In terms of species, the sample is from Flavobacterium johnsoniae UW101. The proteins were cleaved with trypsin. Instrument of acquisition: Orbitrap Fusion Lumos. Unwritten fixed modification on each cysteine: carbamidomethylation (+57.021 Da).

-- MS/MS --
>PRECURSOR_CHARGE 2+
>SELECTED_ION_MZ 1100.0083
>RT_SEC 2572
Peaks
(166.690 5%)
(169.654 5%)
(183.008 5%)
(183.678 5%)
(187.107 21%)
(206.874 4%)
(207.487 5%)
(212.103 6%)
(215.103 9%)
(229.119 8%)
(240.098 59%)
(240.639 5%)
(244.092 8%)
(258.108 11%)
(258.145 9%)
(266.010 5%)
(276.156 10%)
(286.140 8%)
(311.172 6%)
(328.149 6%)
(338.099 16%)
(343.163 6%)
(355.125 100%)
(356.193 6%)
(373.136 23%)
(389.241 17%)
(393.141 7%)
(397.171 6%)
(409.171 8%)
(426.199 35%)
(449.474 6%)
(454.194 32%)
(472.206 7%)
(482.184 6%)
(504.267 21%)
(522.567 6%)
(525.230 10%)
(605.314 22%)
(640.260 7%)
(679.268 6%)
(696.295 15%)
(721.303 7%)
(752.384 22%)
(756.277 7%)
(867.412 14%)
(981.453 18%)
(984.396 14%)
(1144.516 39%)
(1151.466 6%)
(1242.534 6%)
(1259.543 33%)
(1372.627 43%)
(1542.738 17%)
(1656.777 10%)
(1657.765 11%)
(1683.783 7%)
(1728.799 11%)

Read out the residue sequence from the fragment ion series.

For the precursor at m/z 1100.0083 in charge state 2+, the neutral mass is 2198.002 Da.

From the C-terminus, the y series, with water plus one proton (19.018) as its origin:
y2 276.156: +257.138 = a gap that may be E + K, or R + T (this step gives no order)
y3 389.241: +113.085 = L/I
y4 504.267: +115.026 = D
y5 605.314: +101.047 = T
y6 752.384: +147.070 = F
y7 867.412: +115.028 = D
y8 981.453: +114.041 = N
y9 1144.516: +163.063 = Y
y10 1259.543: +115.027 = D
y11 1372.627: +113.084 = L/I
y13 1542.738: +170.111 = a gap that may be A + V, or G + L/I (this step gives no order)
y14 1656.777: +114.039 = N
From the last y ion to the whole peptide (MH+): 542.23 = a gap, left open

b ladder as read from the N-terminus, with a proton (1.007) as the base:
b2 258.108: +257.101 = a gap that may be A + W, or C(+57.02) + P, or E + Q (this step gives no order)
b3 373.136: +115.028 = D
b4 472.206: +99.070 = V

Across the two ladders, b 472.206 to the complement of y 1656.777: 71.03 = A

The steps fix <gap 257.101>DVAN<gap 170.111>LDYNDFTDL<gap 257.138>, where a mass stands for residues that they leave open. Leu and Ile weigh the same, so both are written L.

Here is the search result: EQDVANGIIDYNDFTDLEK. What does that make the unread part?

The gap of 257.101 is EQ, calculated 257.101.
The gap of 170.111 is GI, calculated 170.106.
The gap of 257.138 is EK, calculated 257.138.
Whole peptide: calculated 2198.002 Da, measured 2198.002.

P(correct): 99%
Ions assigned:
187.107	internal DV-CO
215.103	internal DV
229.119	internal ID
240.098	b2-H2O
244.092	internal QD
258.108	b2
258.145	y2-H2O
276.156	y2
286.140	internal DVA
343.163	internal QDV
355.125	b3-H2O
356.193	internal ANGI
373.136	b3
389.241	y3
393.141	internal DYN
454.194	b4-H2O
472.206	b4
504.267	y4
525.230	b5-H2O
605.314	y5
640.260	b6-NH3
696.295	b7-H2O
752.384	y6
867.412	y7
981.453	y8
1144.516	y9
1259.543	y10
1372.627	y11
1542.738	y13
1656.777	y14